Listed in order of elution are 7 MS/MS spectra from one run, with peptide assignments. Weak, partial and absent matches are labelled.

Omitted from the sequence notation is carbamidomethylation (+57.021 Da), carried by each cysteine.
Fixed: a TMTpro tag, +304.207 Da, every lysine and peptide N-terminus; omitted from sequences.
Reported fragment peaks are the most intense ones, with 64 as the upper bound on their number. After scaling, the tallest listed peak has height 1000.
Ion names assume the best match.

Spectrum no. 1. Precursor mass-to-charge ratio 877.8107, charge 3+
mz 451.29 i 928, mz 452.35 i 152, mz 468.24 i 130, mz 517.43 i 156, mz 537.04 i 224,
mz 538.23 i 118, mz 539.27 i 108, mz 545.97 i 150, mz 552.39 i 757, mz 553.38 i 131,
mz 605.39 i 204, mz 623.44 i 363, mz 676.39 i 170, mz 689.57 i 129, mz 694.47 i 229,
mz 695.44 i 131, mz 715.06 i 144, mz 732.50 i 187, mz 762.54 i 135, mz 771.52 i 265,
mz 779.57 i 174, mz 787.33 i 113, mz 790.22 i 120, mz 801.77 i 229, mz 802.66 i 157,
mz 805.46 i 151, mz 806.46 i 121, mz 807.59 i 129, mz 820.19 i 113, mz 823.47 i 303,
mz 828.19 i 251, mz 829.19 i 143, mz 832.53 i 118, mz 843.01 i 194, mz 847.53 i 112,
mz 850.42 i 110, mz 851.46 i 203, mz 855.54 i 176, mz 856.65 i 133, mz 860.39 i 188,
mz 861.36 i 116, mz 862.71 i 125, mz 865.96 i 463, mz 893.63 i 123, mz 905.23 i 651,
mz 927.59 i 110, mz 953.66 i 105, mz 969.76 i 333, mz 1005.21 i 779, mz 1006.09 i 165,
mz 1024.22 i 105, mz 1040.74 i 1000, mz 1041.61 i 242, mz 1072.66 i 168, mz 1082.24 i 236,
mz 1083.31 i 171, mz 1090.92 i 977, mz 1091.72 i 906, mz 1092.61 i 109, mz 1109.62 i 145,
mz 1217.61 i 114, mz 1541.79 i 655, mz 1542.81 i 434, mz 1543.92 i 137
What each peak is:
  451.29 y1
  452.35 y1 isotope
  517.43 b2
  545.97 y8++
  552.39 y2
  553.38 y2 isotope
  605.39 y3-H2O
  623.44 y3
  694.47 y4
  695.44 y4 isotope
  715.06 b10++
  732.50 b4
  771.52 b11++
  805.46 y5-H2O
  820.19 b12++
  823.47 y5
  847.53 b5
  855.54 b13++
  905.23 b14++
  969.76 b15++
  1005.21 b16++
  1040.74 b17++
  1072.66 y8-H2O
  1082.24 b18-H2O++
  1090.92 b18++
  1109.62 b7
  1541.79 b11
  1542.81 b11 isotope
Putative peptide: LVSQDN[Deamidated]FGFDLPAVEAATK (95%)

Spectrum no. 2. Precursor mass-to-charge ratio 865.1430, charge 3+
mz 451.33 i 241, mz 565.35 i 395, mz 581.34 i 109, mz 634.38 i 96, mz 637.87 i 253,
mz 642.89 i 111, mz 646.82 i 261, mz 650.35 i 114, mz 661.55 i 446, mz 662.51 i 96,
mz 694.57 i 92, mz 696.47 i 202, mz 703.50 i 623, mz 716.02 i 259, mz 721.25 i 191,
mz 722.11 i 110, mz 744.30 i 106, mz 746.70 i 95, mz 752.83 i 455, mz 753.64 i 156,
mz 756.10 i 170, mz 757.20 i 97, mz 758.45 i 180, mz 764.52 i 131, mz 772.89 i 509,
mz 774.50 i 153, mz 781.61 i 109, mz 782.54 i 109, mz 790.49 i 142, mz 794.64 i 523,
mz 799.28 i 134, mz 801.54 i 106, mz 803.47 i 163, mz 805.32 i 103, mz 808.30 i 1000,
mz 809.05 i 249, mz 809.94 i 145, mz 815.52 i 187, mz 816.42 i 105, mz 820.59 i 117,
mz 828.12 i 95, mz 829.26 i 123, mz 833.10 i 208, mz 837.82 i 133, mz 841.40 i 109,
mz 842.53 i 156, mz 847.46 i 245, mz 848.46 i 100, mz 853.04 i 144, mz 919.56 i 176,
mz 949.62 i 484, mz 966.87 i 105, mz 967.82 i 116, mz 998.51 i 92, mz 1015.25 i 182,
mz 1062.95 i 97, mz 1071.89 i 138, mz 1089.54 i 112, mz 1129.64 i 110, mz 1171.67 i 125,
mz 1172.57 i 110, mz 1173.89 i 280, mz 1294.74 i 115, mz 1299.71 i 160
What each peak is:
  451.33 y1
  565.35 y2 or b8++
  646.82 b9++
  661.55 b4
  662.51 b4 isotope
  694.57 b10-H2O++
  696.47 y3
  703.50 b10++
  752.83 b11++
  790.49 b5
  794.64 b12-H2O++
  803.47 b12++
  842.53 y4-NH3
  919.56 b6
  949.62 b14++
  1015.25 b15++
  1089.54 y6
  1129.64 b8
  1171.67 y7-NH3
  1172.57 y7-NH3 isotope
Putative peptide: AVVSEEPIYIVTEYMNK (99%)

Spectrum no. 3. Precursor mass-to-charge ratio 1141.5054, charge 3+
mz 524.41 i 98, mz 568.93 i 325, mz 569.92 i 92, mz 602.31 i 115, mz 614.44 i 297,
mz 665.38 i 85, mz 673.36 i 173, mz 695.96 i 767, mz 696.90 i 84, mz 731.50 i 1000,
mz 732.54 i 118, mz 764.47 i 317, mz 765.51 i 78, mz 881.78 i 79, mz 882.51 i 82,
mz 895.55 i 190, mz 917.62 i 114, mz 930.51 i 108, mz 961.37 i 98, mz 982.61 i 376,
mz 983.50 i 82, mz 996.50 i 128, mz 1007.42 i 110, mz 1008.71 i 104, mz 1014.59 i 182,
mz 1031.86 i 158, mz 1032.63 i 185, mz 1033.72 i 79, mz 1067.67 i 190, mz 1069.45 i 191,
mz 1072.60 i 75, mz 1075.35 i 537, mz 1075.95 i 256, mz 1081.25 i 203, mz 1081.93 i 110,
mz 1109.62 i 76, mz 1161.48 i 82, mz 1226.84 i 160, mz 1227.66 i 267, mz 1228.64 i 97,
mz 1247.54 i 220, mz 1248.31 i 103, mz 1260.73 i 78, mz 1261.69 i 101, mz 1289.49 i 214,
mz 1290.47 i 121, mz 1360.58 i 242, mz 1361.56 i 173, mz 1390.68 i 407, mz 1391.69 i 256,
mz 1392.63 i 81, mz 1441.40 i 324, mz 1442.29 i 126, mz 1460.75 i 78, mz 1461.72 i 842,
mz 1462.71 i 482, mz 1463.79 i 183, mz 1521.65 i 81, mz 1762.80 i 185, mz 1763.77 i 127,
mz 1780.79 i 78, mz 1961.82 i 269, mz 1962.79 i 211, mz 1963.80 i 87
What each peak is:
  614.44 b8++
  665.38 b3
  673.36 y5
  695.96 b9++
  731.50 b10++
  764.47 b4
  765.51 b4 isotope
  895.55 b5
  982.61 b15++
  996.50 b6
  1067.67 b17++
  1072.60 y9
  1227.66 b8
  1228.64 b8 isotope
  1289.49 y11
  1290.47 y11 isotope
  1360.58 y12
  1361.56 y12 isotope
  1390.68 b9
  1391.69 b9 isotope
  1441.40 b24++
  1461.72 b10
  1462.71 b10 isotope
  1521.65 b25++
  1961.82 y18
  1962.79 y18 isotope
Putative peptide: SSWVMTCAYAPSGNFVACGGLDNMCSIY (90%)

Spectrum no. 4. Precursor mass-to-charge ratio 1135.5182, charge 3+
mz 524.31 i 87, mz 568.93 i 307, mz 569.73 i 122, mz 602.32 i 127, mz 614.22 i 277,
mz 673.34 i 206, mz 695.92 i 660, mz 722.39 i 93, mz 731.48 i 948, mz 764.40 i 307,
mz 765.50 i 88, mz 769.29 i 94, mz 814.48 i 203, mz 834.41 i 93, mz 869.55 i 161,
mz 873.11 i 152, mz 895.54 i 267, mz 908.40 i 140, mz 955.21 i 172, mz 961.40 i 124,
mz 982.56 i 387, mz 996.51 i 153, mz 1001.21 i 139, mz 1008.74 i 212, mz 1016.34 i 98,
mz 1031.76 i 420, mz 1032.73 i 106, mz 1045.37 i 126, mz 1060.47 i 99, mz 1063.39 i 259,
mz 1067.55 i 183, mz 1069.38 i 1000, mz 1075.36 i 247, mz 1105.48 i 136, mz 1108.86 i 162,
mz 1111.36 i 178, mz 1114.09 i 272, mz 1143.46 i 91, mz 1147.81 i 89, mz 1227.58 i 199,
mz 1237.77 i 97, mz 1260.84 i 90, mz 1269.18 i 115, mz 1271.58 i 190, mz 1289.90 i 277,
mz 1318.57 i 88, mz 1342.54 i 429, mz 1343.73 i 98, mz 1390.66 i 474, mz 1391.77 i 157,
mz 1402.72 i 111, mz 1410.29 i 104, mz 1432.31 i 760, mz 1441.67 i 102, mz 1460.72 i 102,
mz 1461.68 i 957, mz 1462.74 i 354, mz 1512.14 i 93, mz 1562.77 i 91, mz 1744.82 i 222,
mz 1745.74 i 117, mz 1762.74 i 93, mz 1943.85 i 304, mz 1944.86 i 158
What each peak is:
  524.31 y4-H2O
  695.92 b9++
  731.48 b10++
  764.40 b4
  765.50 b4 isotope
  769.29 y6
  895.54 b5
  982.56 b15++
  996.51 b6
  1031.76 b16++
  1067.55 b17++
  1147.81 b18++
  1227.58 b8
  1271.58 y11
  1318.57 b22++
  1342.54 y12
  1343.73 y12 isotope
  1390.66 b9
  1391.77 b9 isotope
  1432.31 b24++
  1441.67 y13
  1461.68 b10
  1462.74 b10 isotope
  1512.14 b25++
  1943.85 y18
  1944.86 y18 isotope
Putative peptide: SSWVMTCAYAPSGNFVACGGLDNICSIY (90%)

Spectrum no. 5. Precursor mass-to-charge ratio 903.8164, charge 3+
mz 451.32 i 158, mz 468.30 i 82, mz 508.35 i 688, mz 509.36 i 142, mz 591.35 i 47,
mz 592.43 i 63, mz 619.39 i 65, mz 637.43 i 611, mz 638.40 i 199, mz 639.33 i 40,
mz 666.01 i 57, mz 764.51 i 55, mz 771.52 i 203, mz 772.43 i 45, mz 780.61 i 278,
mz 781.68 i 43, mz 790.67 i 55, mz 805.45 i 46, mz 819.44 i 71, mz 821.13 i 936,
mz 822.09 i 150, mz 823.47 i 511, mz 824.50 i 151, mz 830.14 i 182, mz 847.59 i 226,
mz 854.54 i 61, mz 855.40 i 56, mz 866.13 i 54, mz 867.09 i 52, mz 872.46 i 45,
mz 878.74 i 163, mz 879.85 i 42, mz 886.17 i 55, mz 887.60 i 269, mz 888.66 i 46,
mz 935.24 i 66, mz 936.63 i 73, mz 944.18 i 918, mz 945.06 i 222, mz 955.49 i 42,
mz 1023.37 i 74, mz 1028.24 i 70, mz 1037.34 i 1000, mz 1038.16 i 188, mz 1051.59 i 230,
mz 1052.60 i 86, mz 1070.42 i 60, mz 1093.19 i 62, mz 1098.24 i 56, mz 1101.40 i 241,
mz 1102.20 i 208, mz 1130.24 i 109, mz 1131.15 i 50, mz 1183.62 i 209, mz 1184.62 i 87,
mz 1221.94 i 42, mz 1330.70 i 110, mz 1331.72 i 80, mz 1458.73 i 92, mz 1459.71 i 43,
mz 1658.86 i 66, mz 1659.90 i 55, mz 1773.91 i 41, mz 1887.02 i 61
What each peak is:
  451.32 y1
  468.30 b1
  508.35 y2
  509.36 y2 isotope
  619.39 y3-H2O
  637.43 y3
  666.01 b9++
  771.52 b11-H2O++
  780.61 b11++
  805.45 y4-H2O
  823.47 y4
  824.50 y4 isotope
  830.14 b12++
  854.54 b5
  878.74 b13-H2O++
  887.60 b13++
  936.63 y5
  944.18 b14++
  955.49 b6
  1037.34 b15++
  1051.59 y6
  1052.60 y6 isotope
  1070.42 b7
  1101.40 b16++
  1130.24 b17++
  1183.62 b8
  1184.62 b8 isotope
  1330.70 b9
  1331.72 b9 isotope
  1458.73 b10
  1459.71 b10 isotope
  1658.86 b12
  1659.90 b12 isotope
  1773.91 b13
  1887.02 b14
Putative peptide: YGIN[Deamidated]TTDIFQTVDLWEGK (95%)

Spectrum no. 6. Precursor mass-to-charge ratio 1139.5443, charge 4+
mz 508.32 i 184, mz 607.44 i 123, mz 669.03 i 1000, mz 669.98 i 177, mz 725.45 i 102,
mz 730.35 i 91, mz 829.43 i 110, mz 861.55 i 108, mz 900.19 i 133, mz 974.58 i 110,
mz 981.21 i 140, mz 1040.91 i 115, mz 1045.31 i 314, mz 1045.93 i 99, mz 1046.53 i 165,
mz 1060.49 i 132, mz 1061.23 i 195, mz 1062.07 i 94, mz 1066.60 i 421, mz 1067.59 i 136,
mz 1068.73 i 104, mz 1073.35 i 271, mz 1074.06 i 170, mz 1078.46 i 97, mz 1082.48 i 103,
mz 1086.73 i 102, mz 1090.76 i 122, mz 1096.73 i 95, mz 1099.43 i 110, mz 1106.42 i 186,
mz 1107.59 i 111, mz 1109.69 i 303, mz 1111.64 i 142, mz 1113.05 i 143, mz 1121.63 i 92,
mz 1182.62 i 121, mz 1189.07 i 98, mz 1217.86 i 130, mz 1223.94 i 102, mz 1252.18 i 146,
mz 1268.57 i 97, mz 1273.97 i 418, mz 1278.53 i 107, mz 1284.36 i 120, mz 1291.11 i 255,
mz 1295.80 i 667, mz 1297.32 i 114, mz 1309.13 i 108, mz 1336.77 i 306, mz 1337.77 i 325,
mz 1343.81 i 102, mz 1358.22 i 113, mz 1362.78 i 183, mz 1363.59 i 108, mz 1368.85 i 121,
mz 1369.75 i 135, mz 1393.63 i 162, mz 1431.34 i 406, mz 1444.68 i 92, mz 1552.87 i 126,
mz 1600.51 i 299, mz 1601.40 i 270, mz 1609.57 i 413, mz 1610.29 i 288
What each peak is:
  508.32 y2
  607.44 y3
  669.03 y9++
  900.19 y12++
  1189.07 y18++
  1217.86 b20++
  1336.77 y9
  1444.68 b10
  1552.87 b25++
  1609.57 b26++
Putative peptide: IMDDDSYNSVDGMELTSQGAGTYWYLPPECFVVGK picked at isotope +2 (80%); else IMDDDSYNSVDGMELTSQ[Deamidated]GAGTYWYLPPECFVVGK picked at isotope +1 (5%)

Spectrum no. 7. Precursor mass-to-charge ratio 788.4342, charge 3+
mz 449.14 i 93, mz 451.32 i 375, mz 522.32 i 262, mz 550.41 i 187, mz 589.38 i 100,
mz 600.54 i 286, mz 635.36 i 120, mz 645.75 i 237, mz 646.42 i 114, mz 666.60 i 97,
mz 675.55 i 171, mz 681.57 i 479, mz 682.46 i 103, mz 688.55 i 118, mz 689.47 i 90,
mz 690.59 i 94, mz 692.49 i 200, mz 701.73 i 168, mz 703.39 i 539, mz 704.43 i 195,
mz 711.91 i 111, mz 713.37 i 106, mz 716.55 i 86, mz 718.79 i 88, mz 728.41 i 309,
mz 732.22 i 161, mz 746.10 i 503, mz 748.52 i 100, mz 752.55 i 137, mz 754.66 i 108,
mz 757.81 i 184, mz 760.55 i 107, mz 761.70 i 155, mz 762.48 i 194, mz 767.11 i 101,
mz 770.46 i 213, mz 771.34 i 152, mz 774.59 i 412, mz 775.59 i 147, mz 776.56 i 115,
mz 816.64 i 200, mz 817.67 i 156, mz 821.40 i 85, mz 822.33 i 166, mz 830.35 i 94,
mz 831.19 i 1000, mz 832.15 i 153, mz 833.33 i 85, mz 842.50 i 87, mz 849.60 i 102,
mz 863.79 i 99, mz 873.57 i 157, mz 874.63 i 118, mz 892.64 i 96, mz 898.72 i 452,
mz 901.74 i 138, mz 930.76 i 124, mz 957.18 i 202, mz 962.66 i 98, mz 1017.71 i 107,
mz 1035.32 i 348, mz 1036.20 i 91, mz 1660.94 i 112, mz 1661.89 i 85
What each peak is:
  681.57 b10++
  688.55 b4
  703.39 y6
  704.43 y6 isotope
  746.10 b11++
  774.59 b12++
  816.64 y7
  831.19 b13++
  873.57 y8
  1017.71 b7
  1035.32 b17++
  1660.94 b13
  1661.89 b13 isotope
Putative peptide: GNVLSLECIAEGLPTPIIY (90%)

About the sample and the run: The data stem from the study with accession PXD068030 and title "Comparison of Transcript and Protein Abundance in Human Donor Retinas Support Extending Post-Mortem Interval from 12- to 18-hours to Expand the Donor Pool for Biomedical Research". This sample is of Homo sapiens origin. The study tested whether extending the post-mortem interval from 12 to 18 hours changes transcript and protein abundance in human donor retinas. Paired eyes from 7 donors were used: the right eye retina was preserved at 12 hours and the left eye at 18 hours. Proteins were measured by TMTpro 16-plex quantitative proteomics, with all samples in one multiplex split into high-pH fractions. The sample: material: retina (macular punch inferior to fovea); mixed in multiplex: post-mortem interval 12 h and 18 h, 7 donors; fraction: high pH fraction 29% acetonitrile. The digest was prepared with trypsin. Setup: Orbitrap Eclipse, CID. Fragment m/z values are accurate only to about 0.5.